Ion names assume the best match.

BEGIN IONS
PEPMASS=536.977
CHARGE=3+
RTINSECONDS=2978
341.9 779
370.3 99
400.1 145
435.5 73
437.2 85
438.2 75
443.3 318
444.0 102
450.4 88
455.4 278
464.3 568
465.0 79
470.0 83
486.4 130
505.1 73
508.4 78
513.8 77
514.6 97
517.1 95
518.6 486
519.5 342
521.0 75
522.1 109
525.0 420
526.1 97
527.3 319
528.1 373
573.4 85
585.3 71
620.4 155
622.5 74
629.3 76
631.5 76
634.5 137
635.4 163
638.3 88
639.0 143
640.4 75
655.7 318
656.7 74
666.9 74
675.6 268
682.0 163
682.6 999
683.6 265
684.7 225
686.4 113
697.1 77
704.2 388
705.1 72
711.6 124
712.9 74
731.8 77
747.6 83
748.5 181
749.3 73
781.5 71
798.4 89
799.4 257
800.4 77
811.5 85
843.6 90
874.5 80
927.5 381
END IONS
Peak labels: 486.4 = y4; 682.6 = y6 +PV; 341.9 = y6(2+); 811.5 = y7 +E; 514.6 = y9(2+) +ES; 620.4 = y11(2+) +PD; 748.5 = y13(2+) +KQ; 370.3 = b3 +LKQ; 711.6 = b6 +PDE; 798.4 = b7 +S; 400.1 = b7(2+); 927.5 = b8 +E; 464.3 = b8(2+); 781.5 = b7-NH3; 455.4 = b8-H2O(2+); 675.6 = b12(2+) or y12-H2O(2+); 683.6 = y6 isotope
Rank 1: LKQPDESEPVLLLK (prob. 99%)
Theoretical neutral mass: 1607.9134 Da; Intensity explained: 41%; Bond coverage: 7 of 13; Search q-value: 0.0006; Precursor neutral mass: 1607.909 Da; Order not shown by the fragments: K2-Q3, P4-D5, P9-V10, L11-K14

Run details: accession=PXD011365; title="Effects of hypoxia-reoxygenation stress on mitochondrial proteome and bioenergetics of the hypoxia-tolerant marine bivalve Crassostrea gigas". The material is from Magallana gigas. Sample conditions: material: gill mitochondria. Protease: trypsin. Which fragmentation method? CID. Fragment m/z values are accurate only to about 0.5.